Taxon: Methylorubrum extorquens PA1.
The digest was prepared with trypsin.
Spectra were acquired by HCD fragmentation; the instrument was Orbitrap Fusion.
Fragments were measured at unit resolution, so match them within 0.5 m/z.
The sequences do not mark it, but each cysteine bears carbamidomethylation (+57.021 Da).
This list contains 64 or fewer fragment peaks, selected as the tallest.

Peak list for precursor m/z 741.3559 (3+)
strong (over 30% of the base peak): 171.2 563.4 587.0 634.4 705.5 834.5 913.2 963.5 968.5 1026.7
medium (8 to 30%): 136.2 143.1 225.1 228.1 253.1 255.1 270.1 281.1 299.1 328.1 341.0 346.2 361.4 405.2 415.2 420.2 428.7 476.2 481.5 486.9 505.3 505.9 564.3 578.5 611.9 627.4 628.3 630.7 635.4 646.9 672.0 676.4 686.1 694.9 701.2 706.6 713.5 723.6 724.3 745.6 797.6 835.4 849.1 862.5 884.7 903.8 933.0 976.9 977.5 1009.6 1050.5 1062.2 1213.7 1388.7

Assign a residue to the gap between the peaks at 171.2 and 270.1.
Measured gap 98.9 versus residue mass 99.1: a match to valine (V).

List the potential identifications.
1) VAVQGARDPDYSEEAASAVMR | 99%

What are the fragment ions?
{"913.2": "y17++", "563.4": "y5", "634.4": "y6", "705.5": "y7", "171.2": "b2", "1026.7": "y19++", "834.5": "y8", "963.5": "y9", "587.0": "b11++", "1009.6": "b10", "505.3": "b10++", "976.9": "y18++", "1062.2": "y20++", "143.1": "a2", "706.6": "y7 isotope", "476.2": "y4", "270.1": "b3", "1050.5": "y10", "136.2": "immonium Y", "713.5": "y13++", "797.6": "b8", "884.7": "y16++", "835.4": "y8 isotope", "405.2": "y3", "635.4": "y6 isotope", "1213.7": "y11", "686.1": "b13-H2O++", "694.9": "b13++", "849.1": "y15++", "564.3": "y5 isotope", "630.7": "b12++", "1388.7": "b13"}

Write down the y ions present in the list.
y3, y4, y5, y6, y7, y8, y9, y10, y11, y13, y15, y16, y17, y18, y19 and y20.

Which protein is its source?
Arginine biosynthesis bifunctional protein ArgJ (argJ, A0AAX3WFL6), residues 357 to 377.

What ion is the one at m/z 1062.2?
That's y20++ at m/z 1062.2, in other words the last 20 residues (AVQGARDPDYSEEAASAVMR), charge 2+.